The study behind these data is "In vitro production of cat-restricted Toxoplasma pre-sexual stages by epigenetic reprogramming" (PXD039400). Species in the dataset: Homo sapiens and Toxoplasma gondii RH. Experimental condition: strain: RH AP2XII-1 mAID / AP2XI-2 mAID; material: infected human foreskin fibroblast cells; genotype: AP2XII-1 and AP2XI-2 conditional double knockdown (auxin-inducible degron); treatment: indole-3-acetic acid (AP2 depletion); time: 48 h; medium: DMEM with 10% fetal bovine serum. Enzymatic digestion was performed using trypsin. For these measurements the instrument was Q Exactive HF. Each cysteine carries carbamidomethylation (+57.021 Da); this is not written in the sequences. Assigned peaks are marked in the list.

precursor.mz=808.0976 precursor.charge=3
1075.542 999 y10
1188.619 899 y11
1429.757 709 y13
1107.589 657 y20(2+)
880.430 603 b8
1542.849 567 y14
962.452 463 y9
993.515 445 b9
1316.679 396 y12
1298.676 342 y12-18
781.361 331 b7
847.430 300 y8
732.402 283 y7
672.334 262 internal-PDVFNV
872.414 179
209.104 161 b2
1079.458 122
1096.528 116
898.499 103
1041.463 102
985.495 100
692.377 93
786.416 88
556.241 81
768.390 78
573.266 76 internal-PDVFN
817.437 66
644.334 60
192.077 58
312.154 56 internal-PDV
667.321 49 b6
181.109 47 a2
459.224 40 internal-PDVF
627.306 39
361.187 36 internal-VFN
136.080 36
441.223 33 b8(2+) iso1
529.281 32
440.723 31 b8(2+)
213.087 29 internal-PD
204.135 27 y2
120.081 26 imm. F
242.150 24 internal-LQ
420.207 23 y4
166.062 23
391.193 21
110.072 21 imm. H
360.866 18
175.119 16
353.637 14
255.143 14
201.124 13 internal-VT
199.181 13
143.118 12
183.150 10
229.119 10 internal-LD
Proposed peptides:
#1 AHPDVFNVLLQILDDGRVTDGK 0.99
Elemental formula: C107H172N30O34; Monoisotopic mass: 2421.2652 Da; Precursor error: +2.4 ppm; Intensity explained: 84%; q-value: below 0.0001; Precursor neutral mass: 2421.271 Da